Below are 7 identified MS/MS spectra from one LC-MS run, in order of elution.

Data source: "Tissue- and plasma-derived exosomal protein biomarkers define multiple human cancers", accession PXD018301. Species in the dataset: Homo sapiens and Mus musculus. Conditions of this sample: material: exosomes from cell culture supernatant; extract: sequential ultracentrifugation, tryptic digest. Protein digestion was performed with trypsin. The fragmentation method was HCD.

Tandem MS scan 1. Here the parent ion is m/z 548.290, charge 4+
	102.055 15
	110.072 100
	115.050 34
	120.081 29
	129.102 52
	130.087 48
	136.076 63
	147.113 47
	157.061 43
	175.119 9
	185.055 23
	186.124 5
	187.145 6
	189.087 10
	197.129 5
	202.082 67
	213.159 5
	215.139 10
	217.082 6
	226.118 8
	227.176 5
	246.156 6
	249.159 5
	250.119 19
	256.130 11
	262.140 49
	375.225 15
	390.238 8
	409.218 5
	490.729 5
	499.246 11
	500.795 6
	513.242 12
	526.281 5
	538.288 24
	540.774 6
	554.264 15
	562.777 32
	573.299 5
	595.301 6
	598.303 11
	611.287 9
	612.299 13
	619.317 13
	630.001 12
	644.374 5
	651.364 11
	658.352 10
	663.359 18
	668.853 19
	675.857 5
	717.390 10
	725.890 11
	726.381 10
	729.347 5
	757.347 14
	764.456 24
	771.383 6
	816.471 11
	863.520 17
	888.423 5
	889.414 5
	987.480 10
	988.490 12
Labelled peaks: 147.113 = y1 +K, 262.140 = y2 +D, 375.225 = y3 +L, 538.288 = y4 +Y, 764.456 = y6 +LI, 863.520 = y7 +V, 500.795 = y8^2 +H, 658.352 = y11^2 +SNN, 630.001 = y16^3, 202.082 = b2 +SN, 129.102 = y1-18, 130.087 = y1-17, 185.055 = b2-17, 757.347 = b7-17, 213.159 = internal VL, 227.176 = internal LI, 390.238 = internal LIY, 102.055 = immonium E, 110.072 = immonium H, 136.076 = immonium Y
Putative peptide: SNVSRTEVSNNHVLIYLDK picked at isotope +2
Conf.: 0.98
Lower-ranked matches: nothing close
Modifications: none
Calculated monoisotopic mass: 2187.1284 Da
Observed mass: 2189.131 Da (M+2 peak)

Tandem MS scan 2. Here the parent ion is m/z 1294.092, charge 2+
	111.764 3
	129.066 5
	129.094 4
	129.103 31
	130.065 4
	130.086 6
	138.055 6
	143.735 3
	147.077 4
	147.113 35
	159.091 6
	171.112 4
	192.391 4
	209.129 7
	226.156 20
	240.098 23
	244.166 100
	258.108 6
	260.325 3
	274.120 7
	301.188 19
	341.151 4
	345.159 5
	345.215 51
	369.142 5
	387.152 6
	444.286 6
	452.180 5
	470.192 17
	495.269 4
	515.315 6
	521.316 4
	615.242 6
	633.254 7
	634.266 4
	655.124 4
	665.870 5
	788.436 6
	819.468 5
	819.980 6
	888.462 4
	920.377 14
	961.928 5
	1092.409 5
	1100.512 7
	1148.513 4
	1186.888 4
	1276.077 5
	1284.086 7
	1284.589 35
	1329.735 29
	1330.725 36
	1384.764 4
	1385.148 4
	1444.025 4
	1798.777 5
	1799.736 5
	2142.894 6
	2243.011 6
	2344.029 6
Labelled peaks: 147.113 = y1 +K, 244.166 = y2 +P, 345.215 = y3 +T, 444.286 = y4 +V, 515.315 = y5 +A, 788.436 = y7 +SW, 1329.735 = y12, 258.108 = b2 +EQ, 387.152 = b3 +E, 129.103 = y1-18, 130.086 = y1-17, 226.156 = y2-18, 240.098 = b2-18, 369.142 = b3-18, 470.192 = b4-18, 633.254 = b5-18, 1284.086 = precursor-18^2, 1284.589 = precursor-17^2, 171.112 = internal AV, 274.120 = internal C[Carbamidomethyl]I, 345.159 = internal SWA, 159.091 = immonium W
Putative peptide: EQETYC[Carbamidomethyl]IC[Carbamidomethyl]GN[Deamidated]GRQTVSWAVTPK picked at isotope +2
Conf.: 0.85
Lower-ranked matches: nothing close
Modifications: carbamidomethylation on C6, carbamidomethylation on C8 and deamidation on N10
Calculated monoisotopic mass: 2584.1686 Da
Observed mass: 2586.169 Da (M+2 peak)

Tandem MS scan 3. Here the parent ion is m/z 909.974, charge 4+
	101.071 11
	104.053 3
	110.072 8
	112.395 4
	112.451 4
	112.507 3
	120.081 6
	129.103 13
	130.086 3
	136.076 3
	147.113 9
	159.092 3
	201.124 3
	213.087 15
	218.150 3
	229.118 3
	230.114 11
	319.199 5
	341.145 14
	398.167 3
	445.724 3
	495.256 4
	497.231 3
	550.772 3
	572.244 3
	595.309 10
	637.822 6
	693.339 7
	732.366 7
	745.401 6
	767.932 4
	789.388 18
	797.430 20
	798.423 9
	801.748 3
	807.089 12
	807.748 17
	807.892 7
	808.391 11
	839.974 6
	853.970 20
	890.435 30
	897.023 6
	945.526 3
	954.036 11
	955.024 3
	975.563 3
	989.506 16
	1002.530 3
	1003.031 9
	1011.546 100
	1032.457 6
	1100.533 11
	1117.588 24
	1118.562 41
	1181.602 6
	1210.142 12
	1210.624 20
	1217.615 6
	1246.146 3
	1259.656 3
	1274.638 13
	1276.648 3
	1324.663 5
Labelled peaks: 147.113 = y1 +K, 218.150 = y2 +A, 319.199 = y3 +T, 595.309 = y5 +FE, 732.366 = y6 +H, 789.388 = y7 +G, 890.435 = y8 +T, 445.724 = y8^2, 989.506 = y9 +V, 495.256 = y9^2, 1217.615 = y11 +VE, 1274.638 = y12 +G, 637.822 = y12^2, 807.892 = y15^2 +PDQ, 797.430 = b13^2, 853.970 = b14^2 +L, 954.036 = b16^2 +LS, 1011.546 = b17^2 +D, 1117.588 = b19^2 +PD, 745.401 = b19^3, 1181.602 = b20^2 +Q, 807.089 = b21^3 +G, 1259.656 = b22^2 +V, 129.103 = y1-18, 130.086 = y1-17, 201.124 = y2-17, 1100.533 = y10-18, 550.772 = y10-18^2, 693.339 = y13-17^2, 945.526 = b16-17^2, 1002.530 = b17-18^2, 1003.031 = b17-17^2, 213.087 = internal DP, 229.118 = internal DL, 341.145 = internal PDQ, 398.167 = internal PDQG, 101.071 = immonium Q, 110.072 = immonium H, 120.081 = immonium F, 808.391 = y15^2+i
Putative peptide: LC[Carbamidomethyl]VDLRRPQELVNLLSDPDQGVEVTGHFETAK picked at isotope +1
Conf.: 0.99
Lower-ranked matches: nothing close
Modifications: carbamidomethylation on C2
Calculated monoisotopic mass: 3634.8413 Da
Observed mass: 3635.867 Da (M+1 peak)

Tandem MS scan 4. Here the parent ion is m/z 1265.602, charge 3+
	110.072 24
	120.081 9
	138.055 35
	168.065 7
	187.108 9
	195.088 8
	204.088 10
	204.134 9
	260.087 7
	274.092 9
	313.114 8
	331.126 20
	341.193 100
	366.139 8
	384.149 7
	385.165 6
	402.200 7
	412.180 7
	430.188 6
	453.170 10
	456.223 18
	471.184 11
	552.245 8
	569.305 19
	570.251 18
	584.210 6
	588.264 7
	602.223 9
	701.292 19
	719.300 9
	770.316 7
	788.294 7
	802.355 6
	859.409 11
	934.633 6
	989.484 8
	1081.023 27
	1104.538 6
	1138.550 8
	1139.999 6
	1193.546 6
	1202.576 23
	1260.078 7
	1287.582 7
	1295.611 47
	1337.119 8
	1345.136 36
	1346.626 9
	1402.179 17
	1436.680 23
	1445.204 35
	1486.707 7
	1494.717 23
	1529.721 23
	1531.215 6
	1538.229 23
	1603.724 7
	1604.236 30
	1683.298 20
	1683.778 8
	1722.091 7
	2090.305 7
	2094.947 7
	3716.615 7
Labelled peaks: 204.134 = y2 +GK, 341.193 = y3 +H, 456.223 = y4 +D, 569.305 = y5 +L, 989.484 = y8 +C[Carbamidomethyl]FI, 859.409 = y15^2, 1081.023 = y19^2, 1202.576 = y21^2 +EN, 1260.078 = y22^2 +D, 1295.611 = y23^2 +A, 1345.136 = y24^2 +V, 1445.204 = y26^2 +SL, 1494.717 = y27^2 +V, 1538.229 = y28^2 +S, 187.108 = b2 +VS, 430.188 = b5 +N[Deamidated]GA, 588.264 = b7 +GT, 719.300 = b8 +M, 1193.546 = y21-18^2, 1436.680 = y26-17^2, 1529.721 = y28-17^2, 412.180 = b5-18, 570.251 = b7-18, 701.292 = b8-18, 1337.119 = b27-17^2, 1604.236 = b31-18^2, 402.200 = a5, 195.088 = internal HG, 260.087 = internal SN[Deamidated]G, 331.126 = internal SN[Deamidated]GA, 110.072 = immonium H, 120.081 = immonium F
Putative peptide: VSN[Deamidated]GAGTMSVSLVADENPFAQGALRSEDC[Carbamidomethyl]FILDHGK picked at isotope +1
Conf.: 0.90
Lower-ranked matches: nothing close
Modifications: deamidation on N3 and carbamidomethylation on C29
Calculated monoisotopic mass: 3792.7723 Da
Observed mass: 3793.784 Da (M+1 peak)

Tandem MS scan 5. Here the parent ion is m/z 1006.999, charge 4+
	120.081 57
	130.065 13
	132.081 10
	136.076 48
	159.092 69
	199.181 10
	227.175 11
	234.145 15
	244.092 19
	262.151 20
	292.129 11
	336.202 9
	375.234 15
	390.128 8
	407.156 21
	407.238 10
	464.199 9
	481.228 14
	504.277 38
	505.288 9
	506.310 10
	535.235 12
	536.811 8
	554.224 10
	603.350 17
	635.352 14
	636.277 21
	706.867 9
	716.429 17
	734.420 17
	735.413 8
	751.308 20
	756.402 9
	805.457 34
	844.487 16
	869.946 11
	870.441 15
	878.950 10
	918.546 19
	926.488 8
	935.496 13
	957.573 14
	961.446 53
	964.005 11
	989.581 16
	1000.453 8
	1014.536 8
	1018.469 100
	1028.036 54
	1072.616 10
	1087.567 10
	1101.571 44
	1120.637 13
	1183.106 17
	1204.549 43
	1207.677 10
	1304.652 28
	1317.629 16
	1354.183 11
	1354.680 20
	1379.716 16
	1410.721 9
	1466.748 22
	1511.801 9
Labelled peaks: 234.145 = y2 +SK, 464.199 = y4 +DD, 535.235 = y5 +A, 751.308 = y7 +DT, 961.446 = y9 +PL, 481.228 = y9^2, 1018.469 = y10 +G, 1204.549 = y11 +W, 1317.629 = y12 +L, 227.175 = b2 +LL, 706.867 = b12^2, 1511.801 = b13 +V, 756.402 = b13^2, 878.950 = b16^2 +SGT, 935.496 = b17^2 +L, 964.005 = b18^2 +G, 1028.036 = b19^2 +Q, 1101.571 = b20^2 +F, 1183.106 = b21^2 +Y, 1304.652 = b23^2 +QD, 1354.183 = b24^2 +V, 1410.721 = b25^2 +L, 1000.453 = y10-18, 869.946 = b16-18^2, 870.441 = b16-17^2, 926.488 = b17-18^2, 199.181 = a2, 244.092 = internal QD, 292.129 = internal YQ, 407.156 = internal YQD, 554.224 = internal FYQD, 120.081 = immonium F, 136.076 = immonium Y, 159.092 = immonium W, 1354.680 = b24^2+i
Putative peptide: LLLQNTDRFSSHVSGTLGQFYQDVLWGPLDTADDSK picked at isotope +1
Conf.: 0.99
Lower-ranked matches: nothing close
Modifications: none
Calculated monoisotopic mass: 4022.9650 Da
Observed mass: 4023.967 Da (M+1 peak)

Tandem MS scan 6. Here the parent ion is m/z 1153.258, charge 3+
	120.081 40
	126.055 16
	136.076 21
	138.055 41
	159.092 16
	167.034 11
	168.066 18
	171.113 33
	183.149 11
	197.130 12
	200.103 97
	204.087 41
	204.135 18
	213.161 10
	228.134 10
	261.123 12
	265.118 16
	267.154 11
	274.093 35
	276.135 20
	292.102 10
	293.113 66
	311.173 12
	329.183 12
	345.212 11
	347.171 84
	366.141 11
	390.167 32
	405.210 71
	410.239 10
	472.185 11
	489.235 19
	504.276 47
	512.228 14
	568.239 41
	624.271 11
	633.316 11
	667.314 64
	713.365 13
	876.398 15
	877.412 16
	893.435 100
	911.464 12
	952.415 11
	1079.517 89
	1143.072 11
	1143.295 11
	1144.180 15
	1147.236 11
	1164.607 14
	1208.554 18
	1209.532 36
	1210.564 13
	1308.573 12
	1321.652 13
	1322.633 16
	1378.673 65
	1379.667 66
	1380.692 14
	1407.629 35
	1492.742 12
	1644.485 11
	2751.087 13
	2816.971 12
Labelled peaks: 204.135 = y2 +GK, 405.210 = y4 +SN, 504.276 = y5 +V, 633.316 = y6 +E, 893.435 = y8 +PY, 1079.517 = y9 +W, 1208.554 = y10 +E, 1321.652 = y11 +L, 1378.673 = y12 +G, 293.113 = b2 +YE, 568.239 = b4 +FQ, 667.314 = b5 +V, 876.398 = y8-17, 265.118 = a2, 171.113 = internal GL, 213.161 = internal LV, 228.134 = internal QV, 261.123 = internal PY, 276.135 = internal FQ, 329.183 = internal GLGT, 390.167 = internal PYE, 489.235 = internal PYEV, 120.081 = immonium F, 136.076 = immonium Y, 159.092 = immonium W, 1379.667 = y12+i
Putative peptide: YEFQVGPM[Oxidation]GEGLVGLGTLVLGLEWPYEVSNGK picked at isotope +3
Conf.: 0.85
Lower-ranked matches: nothing close
Modifications: oxidation on M8
Calculated monoisotopic mass: 3453.7166 Da
Observed mass: 3456.752 Da (M+3 peak)

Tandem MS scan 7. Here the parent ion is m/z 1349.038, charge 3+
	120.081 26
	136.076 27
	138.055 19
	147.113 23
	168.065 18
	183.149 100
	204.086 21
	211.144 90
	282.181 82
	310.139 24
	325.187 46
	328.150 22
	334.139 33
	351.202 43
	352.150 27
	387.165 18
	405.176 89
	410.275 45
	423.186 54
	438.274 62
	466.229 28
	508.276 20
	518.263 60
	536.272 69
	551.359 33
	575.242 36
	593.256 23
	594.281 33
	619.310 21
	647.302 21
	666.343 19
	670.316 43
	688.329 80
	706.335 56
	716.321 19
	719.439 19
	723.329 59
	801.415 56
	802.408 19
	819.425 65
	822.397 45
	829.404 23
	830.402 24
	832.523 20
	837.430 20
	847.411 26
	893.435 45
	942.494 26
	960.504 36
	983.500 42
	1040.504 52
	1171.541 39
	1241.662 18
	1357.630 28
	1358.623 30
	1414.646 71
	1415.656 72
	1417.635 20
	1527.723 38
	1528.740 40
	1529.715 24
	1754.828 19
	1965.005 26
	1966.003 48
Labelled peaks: 147.113 = y1 +K, 351.202 = y3 +GF, 466.229 = y4 +D, 594.281 = y5 +Q, 723.329 = y6 +E, 822.397 = y7 +V, 893.435 = y8 +A, 1040.504 = y9 +F, 1171.541 = y10 +M, 1357.630 = y11 +W, 1414.646 = y12 +G, 1527.723 = y13 +I, 1965.005 = y18, 352.150 = b3 +SYT, 423.186 = b4 +A, 536.272 = b5 +I, 837.430 = b8 +STI, 670.316 = y11-18^2, 334.139 = b3-18, 405.176 = b4-18, 518.263 = b5-18, 706.335 = b7-18, 819.425 = b8-18, 508.276 = a5, 183.149 = internal IP-28, 211.144 = internal IP, 282.181 = internal PLA, 310.139 = internal PET-18, 325.187 = internal PIGG, 328.150 = internal PET, 438.274 = internal PIGGI, 647.302 = internal PETVGY, 120.081 = immonium F, 136.076 = immonium Y, 1358.623 = y11+i, 1415.656 = y12+i, 1966.003 = y18+i
Putative peptide: SYTAISTIPETVGYSLLPLAPIGGIIGWMFAVEQDGFK picked at isotope +3
Conf.: 0.90
Lower-ranked matches: nothing close
Modifications: none
Calculated monoisotopic mass: 4041.0849 Da
Observed mass: 4044.092 Da (M+3 peak)